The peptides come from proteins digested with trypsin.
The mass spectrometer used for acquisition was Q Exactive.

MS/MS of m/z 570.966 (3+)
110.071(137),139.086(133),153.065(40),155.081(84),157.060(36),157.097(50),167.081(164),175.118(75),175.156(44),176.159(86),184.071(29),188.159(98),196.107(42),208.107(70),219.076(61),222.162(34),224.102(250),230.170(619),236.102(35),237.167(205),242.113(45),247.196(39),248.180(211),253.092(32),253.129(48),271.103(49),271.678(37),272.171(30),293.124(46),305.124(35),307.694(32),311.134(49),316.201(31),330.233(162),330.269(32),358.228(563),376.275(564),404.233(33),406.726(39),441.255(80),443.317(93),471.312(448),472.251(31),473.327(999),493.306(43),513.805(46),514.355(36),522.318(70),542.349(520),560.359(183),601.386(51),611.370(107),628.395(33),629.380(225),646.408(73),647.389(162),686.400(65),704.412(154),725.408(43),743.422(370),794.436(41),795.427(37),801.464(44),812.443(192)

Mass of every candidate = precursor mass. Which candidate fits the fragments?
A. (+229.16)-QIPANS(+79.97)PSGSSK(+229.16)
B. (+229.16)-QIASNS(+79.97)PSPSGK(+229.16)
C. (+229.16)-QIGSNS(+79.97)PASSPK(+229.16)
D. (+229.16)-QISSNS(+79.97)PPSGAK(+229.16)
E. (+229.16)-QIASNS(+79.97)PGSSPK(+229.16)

E
Counting the matched b and y ions gives 3 for A, 8 for B, 7 for C, 3 for D and 12 for E.

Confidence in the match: 0.99
Assignments:
ion	m/z
PG internal	155.08
PGS-H2O internal	224.10
tag ion	230.17
y2^2	237.17
PGS internal	242.11
y3-H2O^2	271.68
y3-NH3^2	272.17
a1	330.23
b1	358.23
y1	376.28
a2	443.32
b2	471.31
y2	473.33
a3	514.36
b3	542.35
y3	560.36
a4	601.39
b4-H2O	611.37
b4	629.38
y4	647.39
y5-H2O	686.40
y5	704.41
b5-H2O	725.41
b5	743.42
y6	801.46
b6-H3PO4	812.44